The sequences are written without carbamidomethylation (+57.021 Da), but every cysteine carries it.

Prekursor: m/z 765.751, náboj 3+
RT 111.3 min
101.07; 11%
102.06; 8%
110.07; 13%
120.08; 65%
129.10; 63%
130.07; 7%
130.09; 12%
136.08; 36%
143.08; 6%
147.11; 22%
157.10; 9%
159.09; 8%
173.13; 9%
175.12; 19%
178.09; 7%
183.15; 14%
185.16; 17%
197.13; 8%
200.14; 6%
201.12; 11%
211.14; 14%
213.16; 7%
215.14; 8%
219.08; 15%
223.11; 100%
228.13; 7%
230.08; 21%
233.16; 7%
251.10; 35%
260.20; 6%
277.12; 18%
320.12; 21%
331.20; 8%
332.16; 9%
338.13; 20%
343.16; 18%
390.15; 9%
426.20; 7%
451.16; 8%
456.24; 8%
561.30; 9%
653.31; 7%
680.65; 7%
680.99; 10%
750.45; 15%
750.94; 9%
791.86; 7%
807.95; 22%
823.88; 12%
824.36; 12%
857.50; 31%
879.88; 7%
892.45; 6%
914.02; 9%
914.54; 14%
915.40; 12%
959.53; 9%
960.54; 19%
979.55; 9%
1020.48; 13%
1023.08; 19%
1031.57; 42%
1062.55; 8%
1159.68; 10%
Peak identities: y1 at 147.11 | y10 at 1031.57 | y14²⁺ at 750.94 | y15²⁺ at 807.95 | y16²⁺ at 857.50 | y18²⁺ at 979.55 | y19²⁺ at 1023.08 | b2 at 251.10 | b3 at 338.13 | y1-H2O at 129.10 | y1-NH3 at 130.09 | b3-H2O at 320.12 | b4-H2O at 451.16 | a2 at 223.11 | int(SMI) at 332.16 | int(NN(deam)L) at 343.16 | int(NN(deam)LL) at 456.24 | immonium E at 102.06 | immonium Y at 136.08
Interpretation: SYSMIVNN(deam)LLKPISVEGSSKK (prob. 65%); or SYSMIVN(deam)NLLKPISVEGSSKK (prob. 20%)
Organism: Homo sapiens

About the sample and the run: Source species: Homo sapiens. Recorded for this sample: strain: primary erythroid progenitor (CFU-E) cells; material: whole cell lysate; clinical group: healthy donor; treatment: unstimulated, growth factor deprived; method: label-free LC-MS/MS, Q Exactive. Peptides were generated by digestion with trypsin. Fragmentation | HCD.